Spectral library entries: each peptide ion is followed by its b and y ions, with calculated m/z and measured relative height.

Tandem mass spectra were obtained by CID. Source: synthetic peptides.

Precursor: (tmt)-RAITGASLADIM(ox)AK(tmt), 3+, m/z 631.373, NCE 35
297.678 2 y3^2
354.220 2 y4^2
376.276 11 y1
400.253 1 b6^2
443.769 5 b7^2
447.313 20 y2
500.311 8 b8^2
535.830 20 b9^2
593.343 100 b10^2
594.348 35 y3
649.885 29 b11^2
707.432 12 y4
723.403 22 b12^2
758.921 8 b13^2
799.499 2 b6
822.459 7 y5
886.531 2 b7
893.496 3 y6
999.615 2 b8
1070.652 3 b9
1185.679 3 b10

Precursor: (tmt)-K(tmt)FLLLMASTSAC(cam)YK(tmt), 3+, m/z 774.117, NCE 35
294.218 1 b1^2
350.189 2 y3^2
367.752 5 b2^2
376.276 25 y1
424.294 20 b3^2
429.223 1 y5^2
480.836 37 b4^2
523.263 6 y7^2
537.378 84 b5^2
539.339 41 y2
558.781 2 y8^2
587.428 3 b1
602.898 79 b6^2
624.302 5 y9^2
638.417 100 b7^2
680.844 2 y10^2
681.933 62 b8^2
699.370 57 y3
732.457 22 b9^2
734.497 5 b2
737.386 4 y11^2
793.928 5 y12^2
811.491 13 b11^2
847.581 5 b3
857.439 46 y5
891.507 29 b12^2
958.487 25 y6
960.665 10 b4
973.038 18 b13^2
1045.519 33 y7
1073.749 11 b5
1116.556 19 y8
1204.789 5 b6
1247.596 9 y9
1275.826 5 b7
1360.680 3 y10
1362.858 4 b8
1473.764 1 y11

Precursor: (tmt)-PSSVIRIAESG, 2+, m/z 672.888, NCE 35
327.223 1 b1
414.255 11 b2
435.274 26 b6^2
491.816 12 b7^2
501.287 11 b3
527.335 23 b8^2
591.856 100 b9^2
600.355 41 b4
632.336 10 y6
635.372 34 b10^2
713.440 15 b5
745.420 9 y7
844.489 9 y8
869.541 2 b6
931.521 30 y9
1018.553 11 y10
1053.662 3 b8
1182.704 1 b9

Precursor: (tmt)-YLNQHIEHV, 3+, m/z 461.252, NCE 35
249.140 3 y4^2
255.145 8 y2
317.669 12 y5^2
381.698 1 y6^2
384.188 7 y3
393.234 8 b1
438.720 2 y7^2
443.243 31 b5^2
497.272 20 y4
499.785 17 b6^2
506.318 10 b2
564.306 43 b7^2
620.361 21 b3
632.835 100 b8^2
634.331 33 y5
748.419 18 b4
885.478 2 b5
998.562 2 b6
1127.605 2 b7

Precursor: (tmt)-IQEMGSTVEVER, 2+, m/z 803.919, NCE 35
304.162 4 y2
343.254 48 b1
403.230 44 y3
471.313 50 b2
532.273 11 y4
600.355 92 b3
631.341 11 y5
632.796 2 y11^2
731.396 47 b4
732.389 21 y6
788.417 37 b5
819.421 13 y7
875.449 28 b6
876.442 77 y8
976.497 36 b7
1007.483 100 y9
1075.566 28 b8
1136.525 50 y10
1204.608 93 b9
1264.584 98 y11
1303.677 26 b10
1432.719 66 b11

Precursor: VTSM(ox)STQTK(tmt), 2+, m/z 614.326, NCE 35
288.155 6 b3
376.276 14 y1
435.191 3 b4
470.752 5 y6^2
477.323 17 y2
514.268 19 y7^2
522.223 4 b5
564.792 15 y8^2
605.382 100 y3
706.430 8 y4
751.329 5 b7
793.462 8 y5
852.377 3 b8
940.497 9 y6
1027.529 2 y7

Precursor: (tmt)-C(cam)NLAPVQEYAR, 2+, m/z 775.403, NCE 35
390.201 14 b1
409.219 15 y3
504.244 24 b2
538.262 3 y4
617.328 48 b3
666.321 6 y5
688.365 100 b4
765.389 1 y6
785.418 3 b5
862.442 74 y7
884.486 15 b6
933.479 45 y8
1012.545 11 b7
1046.563 20 y9
1141.587 23 b8
1160.606 25 y10
1304.651 6 b9
1375.688 10 b10

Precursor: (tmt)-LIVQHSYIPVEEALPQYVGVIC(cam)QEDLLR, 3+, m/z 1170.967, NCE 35
343.254 1 b1
401.287 2 y3
454.282 3 b6^2
456.338 3 b2
516.314 2 y4
535.813 6 b7^2
555.407 5 b3
592.355 10 b8^2
640.882 5 b9^2
645.357 3 y5
683.465 7 b4
690.416 5 b10^2
732.879 1 y12^2
754.937 10 b11^2
773.415 3 y6
796.909 1 y13^2
819.459 29 b12^2
820.524 9 b5
845.435 29 y14^2
854.977 100 b13^2
901.977 4 y15^2
907.556 5 b6
911.519 51 b14^2
933.446 20 y7
937.496 3 y16^2
960.046 2 b15^2
1002.017 2 y17^2
1024.075 6 b16^2
1046.530 25 y8
1066.538 3 y18^2
1070.620 13 b7
1105.607 18 b17^2
1116.073 3 y19^2
1145.598 6 y9
1155.141 5 b18^2
1183.704 58 b8
1202.620 46 y10
1221.141 2 y21^2
1233.186 15 b20^2
1280.756 1 b9
1289.728 10 b21^2
1301.688 17 y11
1302.672 11 y22^2
1346.189 3 y23^2
1369.743 3 b22^2
1379.825 4 b10
1414.718 1 y24^2
1433.772 3 b23^2
1464.752 10 y12
1498.294 2 b24^2
1508.867 2 b11
1555.807 3 b25^2
1592.810 3 y13
1612.349 1 b26^2
1637.910 2 b12
1668.891 7 b27^2
1689.863 60 y14
1708.947 3 b13
1802.947 5 y15
1822.031 26 b14
1873.984 1 y16

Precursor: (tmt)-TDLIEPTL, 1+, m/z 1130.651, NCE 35
446.245 23 b2
559.329 20 b3
672.413 33 b4
800.440 2 y7
801.456 100 b5
898.508 4 b6
999.556 7 b7